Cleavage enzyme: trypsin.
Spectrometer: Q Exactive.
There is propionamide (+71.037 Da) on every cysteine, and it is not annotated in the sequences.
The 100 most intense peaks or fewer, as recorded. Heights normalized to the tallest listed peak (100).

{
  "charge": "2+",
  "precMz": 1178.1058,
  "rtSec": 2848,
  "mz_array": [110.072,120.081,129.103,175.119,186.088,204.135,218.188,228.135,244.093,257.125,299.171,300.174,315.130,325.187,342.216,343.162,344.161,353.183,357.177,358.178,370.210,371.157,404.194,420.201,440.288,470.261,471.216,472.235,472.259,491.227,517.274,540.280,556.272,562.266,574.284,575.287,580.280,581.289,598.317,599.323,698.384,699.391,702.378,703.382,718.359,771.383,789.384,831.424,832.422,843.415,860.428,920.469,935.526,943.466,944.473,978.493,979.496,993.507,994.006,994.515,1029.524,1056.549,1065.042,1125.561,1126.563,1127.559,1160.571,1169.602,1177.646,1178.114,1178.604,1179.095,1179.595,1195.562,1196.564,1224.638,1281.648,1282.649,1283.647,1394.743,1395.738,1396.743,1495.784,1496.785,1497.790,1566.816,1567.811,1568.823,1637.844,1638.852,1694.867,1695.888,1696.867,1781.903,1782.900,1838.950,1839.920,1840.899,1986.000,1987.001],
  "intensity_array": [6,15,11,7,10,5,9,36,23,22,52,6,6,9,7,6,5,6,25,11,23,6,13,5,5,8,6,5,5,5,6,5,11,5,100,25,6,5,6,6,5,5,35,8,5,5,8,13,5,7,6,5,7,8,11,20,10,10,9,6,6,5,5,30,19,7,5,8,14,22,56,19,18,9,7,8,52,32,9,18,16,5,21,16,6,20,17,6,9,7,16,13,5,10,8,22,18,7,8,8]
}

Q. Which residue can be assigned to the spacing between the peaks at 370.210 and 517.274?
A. For a gap of 147.064, the match is phenylalanine (F), with residue mass 147.068.

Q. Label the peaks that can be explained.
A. y(2) +GK at 204.135, y(6) at 574.284, y(7) +K at 702.378, y(8) +E at 831.424, y(9) +F at 978.493, y(10) +F at 1125.561, y(11) +V at 1224.638, y(12) +G at 1281.648, y(13) +I at 1394.743, y(14) +T at 1495.784, y(15) +A at 1566.816, y(16) +A at 1637.844, y(17) +G at 1694.867, y(19) +GS at 1838.950, y(20) +F at 1986.000, y(20)++ at 993.507, b(2) +IN at 228.135, b(3) +A at 299.171, b(4) +A at 370.210, b(5) +F at 517.274, b(8) +GSG at 718.359, b(9) +A at 789.384, b(10) +A at 860.428, b(18) at 1781.903, y(1)-H2O at 129.103, y(6)-H2O at 556.272, b(4)-NH3 at 353.183, b(9)-H2O at 771.383, b(11)-H2O at 943.466, b(12)-H2O at 1056.549, a(4) at 342.216, precursor-NH3++ at 1169.602, internal NA at 186.088, internal NAA at 257.125, internal PGSE at 371.157, internal NAAF at 404.194, immonium F at 120.081, b(3) isotope at 300.174, y(6) isotope at 575.287, y(7) isotope at 703.382, y(8) isotope at 832.422, y(9) isotope at 979.496, y(20)++ isotope at 994.006, y(20)++ 2nd isotope at 994.515, y(10) isotope at 1126.563, y(10) 2nd isotope at 1127.559, y(12) isotope at 1282.649, y(12) 2nd isotope at 1283.647, y(13) isotope at 1395.738, y(13) 2nd isotope at 1396.743, y(14) isotope at 1496.785, y(14) 2nd isotope at 1497.790, y(15) isotope at 1567.811, y(15) 2nd isotope at 1568.823, y(16) isotope at 1638.852, b(18) isotope at 1782.900, y(20) isotope at 1987.001

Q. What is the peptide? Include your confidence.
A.
1. INAAFGSGAATIGVFFEKPGSEGK (very strong)

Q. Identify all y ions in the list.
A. y2, y6, y7, y8, y9, y10, y11, y12, y13, y14, y15, y16, y17, y19 and y20.

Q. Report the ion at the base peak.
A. The signal at m/z 574.284 is annotated y(6): the last 6 residues (PGSEGK), charge 1+.

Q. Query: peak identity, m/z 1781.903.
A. mz=1781.903; ion=b(18); description=the first 18 residues (INAAFGSGAATIGVFFEK), charge 1+

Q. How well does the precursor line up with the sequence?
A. m/z calculated: 1178.1026. Resulting error: +2.7 ppm.